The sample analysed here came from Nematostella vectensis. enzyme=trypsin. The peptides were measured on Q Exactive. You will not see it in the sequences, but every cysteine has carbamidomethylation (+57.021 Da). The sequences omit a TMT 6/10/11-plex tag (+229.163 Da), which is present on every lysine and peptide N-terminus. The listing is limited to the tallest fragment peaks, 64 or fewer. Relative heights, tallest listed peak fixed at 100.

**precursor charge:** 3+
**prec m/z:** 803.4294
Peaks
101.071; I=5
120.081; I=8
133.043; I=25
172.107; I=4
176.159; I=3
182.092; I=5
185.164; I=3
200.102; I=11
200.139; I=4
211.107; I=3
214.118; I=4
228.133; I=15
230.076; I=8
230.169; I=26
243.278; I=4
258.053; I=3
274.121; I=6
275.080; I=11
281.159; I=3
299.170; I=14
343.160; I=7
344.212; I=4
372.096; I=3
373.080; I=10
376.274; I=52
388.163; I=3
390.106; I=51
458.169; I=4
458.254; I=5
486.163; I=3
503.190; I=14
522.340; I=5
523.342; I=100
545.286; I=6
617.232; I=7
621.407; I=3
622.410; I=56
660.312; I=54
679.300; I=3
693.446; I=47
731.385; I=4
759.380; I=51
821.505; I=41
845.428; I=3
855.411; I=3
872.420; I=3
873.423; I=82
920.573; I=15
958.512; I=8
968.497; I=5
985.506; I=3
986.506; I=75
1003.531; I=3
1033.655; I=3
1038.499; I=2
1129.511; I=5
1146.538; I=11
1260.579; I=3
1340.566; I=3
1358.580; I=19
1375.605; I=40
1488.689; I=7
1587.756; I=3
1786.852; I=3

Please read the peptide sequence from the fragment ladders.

The uncharged mass of the precursor at m/z 803.4294 (3+) is 2407.266 Da.

y ions read from the C-terminal end; the starting point is water plus a proton (19.018):
y1 376.274: +357.256 = K(+229.16)
y2 523.342: +147.068 = F
y3 622.410: +99.068 = V
y4 693.446: +71.036 = A
y5 821.505: +128.059 = Q
y6 920.573: +99.068 = V
y7 1033.655: +113.082 = L/I
From the last y ion to the whole peptide (MH+): 1374.62 = an open gap

b ladder, starting at 1.007 for a proton, read from the N-terminus:
b1 344.212: +343.205 = N with the terminal +229.16
b2 458.254: +114.042 = N
b3 545.286: +87.032 = S
b4 660.312: +115.026 = D
b5 759.380: +99.068 = V
b6 873.423: +114.043 = N
b7 986.506: +113.083 = L/I
b8 1146.538: +160.032 = C(+57.02)
b9 1260.579: +114.041 = N
b10 1375.605: +115.026 = D
b11 1488.689: +113.084 = L/I
b12 1587.756: +99.067 = V
b14 1786.852: +199.096 = a mass that would fit A + Q
From the last b ion to the whole peptide (MH+ - H2O): 603.41 = an open gap

The match is the peptide NNSDVNLCNDLVQAVFK. Its calculated mass is 2407.257 Da. These steps cannot tell L from I.

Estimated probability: 99%
Peak identities: {"523.342": "y2", "873.423": "b6", "986.506": "b7", "622.410": "y3", "660.312": "b4", "376.274": "y1", "390.106": "int. CND", "759.380": "b5", "693.446": "y4", "821.505": "y5", "1375.605": "b10", "230.169": "tag ion", "133.043": "Imm-C(cam)", "1358.580": "b10-NH3", "920.573": "y6", "228.133": "int. NL", "503.190": "int. LCND", "299.170": "int. VQA", "1146.538": "b8", "275.080": "int. CN", "200.102": "int. QA", "230.076": "int. ND", "958.512": "a7", "120.081": "Imm-F", "1488.689": "b11", "343.160": "int. NDL", "274.121": "int. LC", "545.286": "b3", "101.071": "Imm-Q", "458.254": "b2", "1129.511": "b8-NH3", "968.497": "b7-H2O", "172.107": "int. QA-CO", "200.139": "int. NL-CO", "344.212": "b1", "214.118": "int. VN", "731.385": "a5", "388.163": "int. NLC", "855.411": "b6-H2O", "845.428": "a6", "1033.655": "y7", "1260.579": "b9", "1587.756": "b12", "1786.852": "b14"}